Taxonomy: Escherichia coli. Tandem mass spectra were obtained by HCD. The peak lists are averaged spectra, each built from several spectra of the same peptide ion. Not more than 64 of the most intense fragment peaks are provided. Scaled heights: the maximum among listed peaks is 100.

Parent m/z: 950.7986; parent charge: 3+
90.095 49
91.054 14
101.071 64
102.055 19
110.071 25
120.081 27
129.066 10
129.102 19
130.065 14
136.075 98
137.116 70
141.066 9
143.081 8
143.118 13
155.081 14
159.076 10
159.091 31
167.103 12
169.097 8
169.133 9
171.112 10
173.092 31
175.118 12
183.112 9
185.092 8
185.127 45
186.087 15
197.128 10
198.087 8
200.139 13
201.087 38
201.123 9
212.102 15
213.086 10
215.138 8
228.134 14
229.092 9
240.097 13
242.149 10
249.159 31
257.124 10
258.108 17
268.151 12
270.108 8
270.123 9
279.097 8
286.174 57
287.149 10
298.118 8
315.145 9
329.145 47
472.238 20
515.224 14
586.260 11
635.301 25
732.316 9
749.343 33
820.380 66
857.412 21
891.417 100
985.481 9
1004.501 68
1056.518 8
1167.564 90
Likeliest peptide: AEQWATGLK[Label:13C(6)15N(2)]YDANNIYLAANYGETR[Label:13C(6)15N(4)] (99%)
Modified residues: a heavy SILAC label on K9 and a heavy SILAC label on R25; Chemical formula: C114[13C]12H186N28[15N]6O41; Calculated monoisotopic mass: 2849.3739 Da; Matched intensity: 70%; Cleavages seen: 14 of 24; Taxon: Escherichia coli; Residues the ladder does not order: A1-E2, T6-L8, K9-I15, G22-E23
Labelled peaks:
  101.07 immonium Q
  102.06 immonium E
  136.08 immonium Y
  141.07 TG-H2O internal
  143.08 AA internal
  143.12 GL-CO internal
  159.08 TG internal
  159.09 immonium W
  171.11 GL internal
  173.09 a2
  185.13 y1
  186.09 AN internal
  200.14 NI-CO internal
  201.09 b2
  228.13 NI internal
  229.09 NN internal
  240.10 EQ-H2O internal
  257.12 AAN internal
  258.11 EQ internal
  279.10 YD internal
  286.17 y2
  287.15 QW-CO internal
  315.15 QW internal
  329.15 b3
  472.24 y4
  515.22 b4
  586.26 b5
  635.30 y5
  732.32 y6-NH3
  749.34 y6
  820.38 y7
  857.41 b8
  891.42 y8
  1004.50 y9
  1167.56 y10